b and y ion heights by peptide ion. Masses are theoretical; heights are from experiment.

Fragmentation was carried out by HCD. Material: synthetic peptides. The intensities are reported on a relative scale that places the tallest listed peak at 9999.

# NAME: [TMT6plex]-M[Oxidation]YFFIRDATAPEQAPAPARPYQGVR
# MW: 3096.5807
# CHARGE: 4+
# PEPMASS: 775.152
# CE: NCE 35
175.12: 8334 y1
606.34: 3332 y11++
641.85: 1666 y12++
705.88: 6664 y13++
719.38: 5000 y6
731.37: 5000 b10++
755.40: 3332 y21+++
770.40: 5000 y14++
818.93: 9999 y15++
834.41: 1666 b4
844.42: 3332 b12++
853.45: 1666 y23+++
854.45: 5000 y16++
904.97: 3332 y17++
907.80: 3332 y24+++
908.45: 6664 b13++
940.49: 6664 y18++
998.01: 3332 y19++
//

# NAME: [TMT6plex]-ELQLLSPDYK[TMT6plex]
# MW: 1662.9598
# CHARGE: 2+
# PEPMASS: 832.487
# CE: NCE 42
359.21: 9999 b1
376.28: 3300 y1
472.30: 4799 b2
539.34: 6401 y2
600.36: 8500 b3
654.37: 400 y3
713.44: 3501 b4
751.42: 2600 y4
826.52: 1500 b5
838.45: 1500 y5
913.56: 700 b6
951.53: 600 y6
1064.62: 300 y7
1125.64: 200 b8
//

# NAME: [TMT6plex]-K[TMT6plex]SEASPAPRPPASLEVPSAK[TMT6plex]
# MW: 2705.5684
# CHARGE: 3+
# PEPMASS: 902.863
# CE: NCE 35
376.28: 5097 y1
402.26: 392 b3++
437.77: 392 b4++
447.31: 1372 y2
481.29: 980 b5++
534.34: 588 y3
565.33: 1372 b7++
565.83: 784 y9++
587.43: 2157 b1
614.36: 784 y10++
631.40: 9999 y4
662.89: 2157 y11++
674.46: 392 b2
691.91: 2353 b9++
730.47: 2353 y5
789.46: 784 y13++
803.50: 2353 b3
824.48: 392 b12++
859.51: 980 y6
868.00: 392 b13++
873.51: 1372 y15++
874.54: 1568 b4
917.03: 392 y16++
924.54: 588 b14++
952.54: 1568 y17++
961.57: 2744 b5
972.59: 784 y7
989.06: 4902 b15++
1017.07: 392 y18++
1038.60: 1372 b16++
1059.62: 588 y8
1060.58: 1960 y19++
1129.66: 2157 b7
1130.66: 1372 y9
1166.16: 784 b19++
1227.71: 784 y10
1324.77: 1960 y11
1977.12: 588 b15
//

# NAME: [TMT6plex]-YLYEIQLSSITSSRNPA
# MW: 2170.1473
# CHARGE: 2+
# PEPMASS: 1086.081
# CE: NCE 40
187.11: 1848 y2
301.15: 326 y3
393.23: 9999 b1
457.25: 543 y4
506.32: 5976 b2
544.28: 870 y5
631.32: 652 y6
669.38: 3369 b3
732.36: 543 y7
798.42: 6738 b4
845.45: 326 y8
911.51: 2174 b5
932.48: 435 y9
936.01: 217 b14++
1019.51: 761 y10
1039.57: 1631 b6
1132.60: 761 y11
1152.65: 435 b7
1260.65: 761 y12
1373.74: 652 y13
1502.78: 326 y14
1665.84: 217 y15
//

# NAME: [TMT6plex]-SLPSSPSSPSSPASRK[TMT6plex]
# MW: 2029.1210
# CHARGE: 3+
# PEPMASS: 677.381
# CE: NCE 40
266.69: 100 y2++
310.21: 200 y3++
317.20: 9999 b1
376.28: 2300 y1
394.25: 1000 y5++
430.29: 8100 b2
437.77: 700 y6++
481.29: 100 y7++
527.34: 200 b3
529.81: 2900 y8++
532.38: 100 y2
573.33: 1300 y9++
614.37: 2300 b4
616.84: 500 y10++
619.41: 300 y3
665.37: 4899 y11++
690.45: 200 y4
701.40: 5097 b5
708.89: 1999 y12++
752.40: 1400 y13++
787.50: 1999 y5
800.93: 7797 y14++
827.93: 300 b15++
874.53: 800 y6
885.49: 1100 b7
961.56: 1000 y7
972.52: 1800 b8
1058.62: 4499 y8
1145.65: 1100 y9
1156.60: 300 b10
1232.68: 1100 y10
1329.73: 2500 y11
1416.76: 500 y12
1503.80: 600 y13
1600.85: 600 y14
//

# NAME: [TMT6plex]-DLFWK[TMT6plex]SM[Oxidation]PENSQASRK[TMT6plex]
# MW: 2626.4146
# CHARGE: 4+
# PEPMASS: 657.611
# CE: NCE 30
266.69: 345 y2++
310.21: 345 y3++
345.20: 7587 b1
345.73: 690 y4++
376.28: 6552 y1
409.76: 1034 y5++
453.27: 690 y6++
458.28: 2759 b2
510.29: 5864 y7++
574.85: 6205 b5++
605.35: 3794 b3
613.00: 690 y12+++
618.36: 4482 b6++
623.34: 9999 y9++
675.03: 690 y13+++
691.88: 3103 b7++
696.86: 345 y10++
724.05: 345 y14+++
740.41: 2759 b8++
761.75: 690 y15+++
791.43: 1034 b4
804.93: 690 b9++
1126.58: 1379 b15++
1245.67: 345 y9
//

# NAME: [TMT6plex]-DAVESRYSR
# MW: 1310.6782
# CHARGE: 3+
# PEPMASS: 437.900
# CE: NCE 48
175.12: 4699 y1
262.15: 1800 y2
291.16: 200 y4++
334.68: 2700 y5++
345.20: 9999 b1
399.20: 300 y6++
416.23: 9599 b2
425.21: 3300 y3
444.24: 200 b6++
484.25: 1300 y8++
515.30: 2600 b3
644.35: 800 b4
668.35: 200 y5
731.38: 200 b5
//

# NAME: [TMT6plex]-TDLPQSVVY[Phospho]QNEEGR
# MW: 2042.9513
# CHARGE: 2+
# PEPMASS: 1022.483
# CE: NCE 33
175.12: 600 y1
232.14: 1700 y2
331.22: 1200 b1
361.18: 1100 y3
446.24: 9999 b2
490.23: 400 y4
559.33: 5200 b3
587.25: 200 y9++
604.27: 500 y5
656.38: 300 b4
732.33: 400 y6
743.32: 300 y12++
784.44: 900 b5
871.47: 600 b6
970.54: 1000 b7
975.36: 700 y7
1069.61: 900 b8
1074.43: 600 y8
1173.49: 300 y9
1260.53: 600 y10
1312.64: 200 b9
1440.70: 200 b10
1485.64: 2400 y12
1598.72: 1000 y13
1713.75: 200 y14
1869.85: 100 b14
//

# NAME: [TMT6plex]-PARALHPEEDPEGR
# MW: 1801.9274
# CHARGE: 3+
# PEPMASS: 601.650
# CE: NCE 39
175.12: 2199 y1
232.14: 2900 y2
438.27: 1700 b6++
458.24: 9999 y4
464.70: 900 y8++
486.80: 300 b7++
551.32: 700 b8++
615.84: 800 b9++
625.40: 300 b4
673.36: 8197 b10++
702.31: 600 y6
738.48: 400 b5
786.40: 800 b12++
814.92: 300 b13++
831.35: 600 y7
875.54: 1700 b6
928.40: 1500 y8
//